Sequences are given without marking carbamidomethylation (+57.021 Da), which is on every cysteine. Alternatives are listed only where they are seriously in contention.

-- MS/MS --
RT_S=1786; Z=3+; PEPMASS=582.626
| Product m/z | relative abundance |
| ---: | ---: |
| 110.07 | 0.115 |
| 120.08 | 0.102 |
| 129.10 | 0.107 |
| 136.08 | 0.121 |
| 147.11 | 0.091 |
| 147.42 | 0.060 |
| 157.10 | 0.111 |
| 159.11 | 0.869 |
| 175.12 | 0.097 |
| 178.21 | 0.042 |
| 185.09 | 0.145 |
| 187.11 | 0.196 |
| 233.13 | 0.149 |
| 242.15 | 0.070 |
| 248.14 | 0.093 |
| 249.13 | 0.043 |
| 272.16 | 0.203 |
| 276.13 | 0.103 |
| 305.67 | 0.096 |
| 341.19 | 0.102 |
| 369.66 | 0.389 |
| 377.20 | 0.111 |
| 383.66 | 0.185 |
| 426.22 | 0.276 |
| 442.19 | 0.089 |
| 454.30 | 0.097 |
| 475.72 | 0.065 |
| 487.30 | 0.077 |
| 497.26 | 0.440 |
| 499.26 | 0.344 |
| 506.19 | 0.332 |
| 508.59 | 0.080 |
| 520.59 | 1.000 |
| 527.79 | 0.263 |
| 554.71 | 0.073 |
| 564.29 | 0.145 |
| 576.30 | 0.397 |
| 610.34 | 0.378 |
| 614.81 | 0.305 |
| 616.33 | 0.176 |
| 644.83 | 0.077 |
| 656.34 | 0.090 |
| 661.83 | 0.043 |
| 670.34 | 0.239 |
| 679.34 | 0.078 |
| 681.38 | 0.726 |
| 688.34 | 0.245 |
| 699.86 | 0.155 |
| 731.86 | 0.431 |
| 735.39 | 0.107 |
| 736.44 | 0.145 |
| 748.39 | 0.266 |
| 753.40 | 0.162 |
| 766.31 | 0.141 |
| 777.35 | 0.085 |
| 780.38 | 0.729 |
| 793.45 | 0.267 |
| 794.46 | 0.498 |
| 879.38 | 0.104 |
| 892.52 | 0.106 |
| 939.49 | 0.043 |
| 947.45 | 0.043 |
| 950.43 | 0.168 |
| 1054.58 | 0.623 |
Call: SVPSSSM(+15.99)PYLALAHNR
Confidence: 0.99
Chemical formula: C75H120N22O24S | Explained intensity: 62% | Neutral mass: 1744.856 Da | Order not shown by the fragments: S1-V2, S6-M7, P8-Y9, H14-N15
Annotated peaks:
  110.07 imm H
  136.08 imm Y
  157.10 int(PS-28)
  159.11 a(2)
  175.12 y(1)
  185.09 int(PS)
  187.11 b(2)
  249.13 y(4)^2
  305.67 y(5)^2
  341.19 y(6)^2
  426.22 y(3)
  497.26 y(4)
  506.19 int(PSSSM(+15.99))
  520.59 y(14)^3
  527.79 y(9)^2
  610.34 y(5)
  644.83 y(11)^2
  656.34 y(12)-64^2
  679.34 y(12)-18^2
  681.38 y(6)
  688.34 y(12)^2
  699.86 y(13)-64^2
  731.86 y(13)^2
  748.39 y(14)-64^2
  780.38 y(14)^2
  794.46 y(7)
  1054.58 y(9)

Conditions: Conditions of this sample: run type: standard; material: synthetic tryptic peptide pool. The instrument was Orbitrap Fusion ETD, and the fragmentation method was HCD. The sample consists of synthetic peptides.